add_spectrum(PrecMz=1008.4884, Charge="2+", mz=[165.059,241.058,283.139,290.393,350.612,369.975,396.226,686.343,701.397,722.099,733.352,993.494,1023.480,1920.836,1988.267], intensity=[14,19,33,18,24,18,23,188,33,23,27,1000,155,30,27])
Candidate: no confident match

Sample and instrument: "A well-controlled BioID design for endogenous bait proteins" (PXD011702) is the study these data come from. The sample was taken from Homo sapiens. Sample conditions: strain: HCT116; material: cells; treatment: doxorubicin and biotin; dose: doxorubicin 1 µM; biotin 50 µM; time: 24 h; medium: McCoy's 5A with dialyzed FBS; extract: streptavidin enrichment of biotinylated proteins. Proteins were subjected to digestion with trypsin. Note that the instrument was Q Exactive. Processing: isotope clusters collapsed and converted to charge 1; other peaks left as measured.